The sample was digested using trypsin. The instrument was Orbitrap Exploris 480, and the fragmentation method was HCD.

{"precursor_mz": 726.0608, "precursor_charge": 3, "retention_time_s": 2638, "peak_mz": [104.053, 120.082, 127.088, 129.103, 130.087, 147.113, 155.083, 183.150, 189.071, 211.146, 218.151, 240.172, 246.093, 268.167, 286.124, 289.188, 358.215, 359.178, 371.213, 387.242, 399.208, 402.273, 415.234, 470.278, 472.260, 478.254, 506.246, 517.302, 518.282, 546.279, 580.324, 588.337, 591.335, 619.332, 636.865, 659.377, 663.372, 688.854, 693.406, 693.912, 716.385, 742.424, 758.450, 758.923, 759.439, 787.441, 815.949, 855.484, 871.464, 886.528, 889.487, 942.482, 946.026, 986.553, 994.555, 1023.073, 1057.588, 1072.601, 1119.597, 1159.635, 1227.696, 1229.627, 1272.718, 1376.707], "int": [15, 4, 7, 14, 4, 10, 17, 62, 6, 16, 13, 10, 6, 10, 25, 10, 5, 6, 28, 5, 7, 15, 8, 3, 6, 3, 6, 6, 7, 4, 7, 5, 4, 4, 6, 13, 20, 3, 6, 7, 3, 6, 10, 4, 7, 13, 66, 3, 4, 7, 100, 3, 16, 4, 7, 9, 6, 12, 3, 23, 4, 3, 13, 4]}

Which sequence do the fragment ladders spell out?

Precursor at m/z 726.0608 and 3+, hence neutral mass 2175.161 Da.

Here is the y series, read from the C-terminus and starting from water plus a proton (19.018):
y1 147.113: +128.095 = K
y2 218.151: +71.038 = A
y3 289.188: +71.037 = A
y4 402.273: +113.085 = L/I
y5 517.302: +115.029 = D
y6 588.337: +71.035 = A
y7 659.377: +71.040 = A
y8 758.450: +99.073 = V
y9 886.528: +128.078 = K
y? 1072.601: +186.073 = a gap that may be W, or A + D, or E + G (this step gives no order)
y? 1159.635: +87.034 = S
y? 1272.718: +113.083 = L/I
Last y -> MH+ (whole peptide): 903.45 = a gap that this step does not resolve

Reading from the N-terminal end, the b series starts at a proton (1.007):
b2 189.071: +188.064 = a gap that may be G + M, or S + T (this step gives no order)
b3 286.124: +97.053 = P
b4 399.208: +113.084 = L/I
b5 546.279: +147.071 = F

Given the precursor mass, the b ion at 546.279 and the y ion at 1272.718 break bonds that are 358.18 apart: a gap that this step does not resolve

What the steps support is [gap 188.064]PLF[gap 358.18]LS[gap 186.073]KVAADLAAK; they leave the rest open. Each L may be isoleucine.

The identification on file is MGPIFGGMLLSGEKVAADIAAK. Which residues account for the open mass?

188.064: MG, 188.062 by calculation
358.18: GGML, 358.167 by calculation
186.073: GE, 186.064 by calculation
Its calculated mass is 2175.143 Da, and the precursor gives 2175.161.

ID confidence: almost certain
Assigned peaks:
imm M: 104.053
imm F: 120.082
internal GP-CO: 127.088
y1-H2O: 129.103
y1-NH3: 130.087
y1: 147.113
internal GP: 155.083
internal PI-CO: 183.150
b2: 189.071
internal PI: 211.146
y2: 218.151
internal GGM: 246.093
internal GPI: 268.167
b3: 286.124
y3: 289.188
internal PIF: 358.215
internal GGML: 359.178
y8-NH3^2: 371.213
b4: 399.208
y4: 402.273
internal GPIF: 415.234
internal PIFGG: 472.260
y5: 517.302
a5: 518.282
b5: 546.279
y12^2: 580.324
y6: 588.337
y13^2: 636.865
y7: 659.377
y20^3: 663.372
y14^2: 693.406
y14^2 isotope: 693.912
y8: 758.450
y15^2: 758.923
y16^2: 787.441
y17^2: 815.949
y9: 886.528
y18^2: 889.487
y19^2: 946.026
y20^2: 994.555
y21^2: 1023.073
y11: 1072.601
y12: 1159.635
y13: 1272.718